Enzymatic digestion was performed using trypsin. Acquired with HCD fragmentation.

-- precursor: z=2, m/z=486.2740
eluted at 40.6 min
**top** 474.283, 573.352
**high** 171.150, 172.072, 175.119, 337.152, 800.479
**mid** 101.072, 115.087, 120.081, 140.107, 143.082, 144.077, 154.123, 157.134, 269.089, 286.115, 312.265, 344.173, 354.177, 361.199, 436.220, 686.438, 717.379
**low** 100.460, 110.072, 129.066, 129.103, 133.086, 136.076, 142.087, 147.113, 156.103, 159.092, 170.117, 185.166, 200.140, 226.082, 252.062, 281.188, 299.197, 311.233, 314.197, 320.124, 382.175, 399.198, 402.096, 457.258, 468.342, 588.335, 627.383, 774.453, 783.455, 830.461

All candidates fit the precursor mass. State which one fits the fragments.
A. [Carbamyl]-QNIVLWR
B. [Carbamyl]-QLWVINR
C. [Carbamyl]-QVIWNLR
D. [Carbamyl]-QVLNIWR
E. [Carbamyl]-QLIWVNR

Answer: A

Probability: 0.90
Labelled peaks: 101.07 = imm(Q); 144.08 = a1; 159.09 = imm(W); 172.07 = b1; 175.12 = y1; 269.09 = b2-NH3; 286.12 = b2; 344.17 = y2-NH3; 361.20 = y2; 382.18 = b3-NH3; 399.20 = b3; 457.26 = y3-NH3; 474.28 = y3; 573.35 = y4; 686.44 = y5; 783.46 = y6-NH3; 800.48 = y6